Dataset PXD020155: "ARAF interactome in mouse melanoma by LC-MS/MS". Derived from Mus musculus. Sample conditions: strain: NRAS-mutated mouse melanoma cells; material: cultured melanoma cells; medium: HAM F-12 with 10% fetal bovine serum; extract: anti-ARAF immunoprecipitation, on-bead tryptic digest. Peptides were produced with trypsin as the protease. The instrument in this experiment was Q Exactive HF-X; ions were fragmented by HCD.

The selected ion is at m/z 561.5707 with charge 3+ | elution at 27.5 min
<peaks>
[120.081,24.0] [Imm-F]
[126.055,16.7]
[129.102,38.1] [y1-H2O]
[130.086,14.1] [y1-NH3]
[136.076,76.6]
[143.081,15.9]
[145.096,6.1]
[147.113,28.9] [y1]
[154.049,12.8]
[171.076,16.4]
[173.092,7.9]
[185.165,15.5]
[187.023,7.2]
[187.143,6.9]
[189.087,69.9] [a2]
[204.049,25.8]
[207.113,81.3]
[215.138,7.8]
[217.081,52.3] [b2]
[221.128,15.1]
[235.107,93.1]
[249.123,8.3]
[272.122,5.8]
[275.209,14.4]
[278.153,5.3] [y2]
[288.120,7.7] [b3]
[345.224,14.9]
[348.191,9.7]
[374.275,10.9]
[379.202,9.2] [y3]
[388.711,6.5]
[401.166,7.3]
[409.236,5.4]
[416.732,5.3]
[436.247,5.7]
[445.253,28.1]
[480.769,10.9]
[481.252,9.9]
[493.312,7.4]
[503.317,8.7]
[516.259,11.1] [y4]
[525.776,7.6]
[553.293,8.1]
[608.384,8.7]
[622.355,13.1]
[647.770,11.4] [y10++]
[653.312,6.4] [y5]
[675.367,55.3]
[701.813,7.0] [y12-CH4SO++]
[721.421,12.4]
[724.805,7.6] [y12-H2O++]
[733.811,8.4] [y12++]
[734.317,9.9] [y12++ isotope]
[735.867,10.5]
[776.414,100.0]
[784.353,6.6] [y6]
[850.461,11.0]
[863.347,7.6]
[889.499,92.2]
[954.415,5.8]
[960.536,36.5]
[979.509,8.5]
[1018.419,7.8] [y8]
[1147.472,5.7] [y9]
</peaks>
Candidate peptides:
- SEATFEM(ox)SMHHTMK (good)
- SEATFEMSM(ox)HHTMK (speculative)
Positional isomers that this scan does not fully resolve.
PTMs: oxidation on M7; Monoisotopic mass: 1681.6898 Da; Share of listed intensity explained: 26%; Cleavages seen: 11 of 13; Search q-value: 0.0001; Organism: Mus musculus